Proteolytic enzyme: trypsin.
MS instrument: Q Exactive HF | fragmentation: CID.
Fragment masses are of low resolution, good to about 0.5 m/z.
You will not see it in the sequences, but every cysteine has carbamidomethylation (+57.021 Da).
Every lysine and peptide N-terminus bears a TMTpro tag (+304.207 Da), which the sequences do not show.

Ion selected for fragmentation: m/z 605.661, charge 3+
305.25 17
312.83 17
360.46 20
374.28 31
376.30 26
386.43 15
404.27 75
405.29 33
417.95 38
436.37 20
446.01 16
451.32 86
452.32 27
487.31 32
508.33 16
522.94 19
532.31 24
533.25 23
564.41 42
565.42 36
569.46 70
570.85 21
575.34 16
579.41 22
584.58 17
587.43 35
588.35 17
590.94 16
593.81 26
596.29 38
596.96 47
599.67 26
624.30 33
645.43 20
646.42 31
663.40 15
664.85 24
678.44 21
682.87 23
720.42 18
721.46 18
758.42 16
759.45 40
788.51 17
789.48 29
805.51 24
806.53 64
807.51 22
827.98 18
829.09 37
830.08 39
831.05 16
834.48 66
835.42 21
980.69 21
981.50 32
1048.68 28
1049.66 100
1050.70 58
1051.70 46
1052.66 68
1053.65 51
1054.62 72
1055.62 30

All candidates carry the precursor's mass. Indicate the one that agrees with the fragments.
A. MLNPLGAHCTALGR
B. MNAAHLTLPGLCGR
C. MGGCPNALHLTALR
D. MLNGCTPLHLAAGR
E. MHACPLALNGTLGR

D, sequence MLNGCTPLHLAAGR.

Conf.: 99%
Annotated peaks: y(6)^2+ or y(9)^3+ = 312.83; y(4) = 374.28; y(8)^2+ = 417.95; b(1) = 436.37; y(5) = 487.31; b(8)-18^2+ = 587.43; b(8)^2+ = 596.29; precursor-18^3+ = 599.67; y(6) = 624.30; b(3)-18 = 645.43; b(3) = 663.40; b(9)^2+ = 664.85; b(4) = 720.42; y(8) = 834.48; y(8) iso1 = 835.42; b(6) = 981.50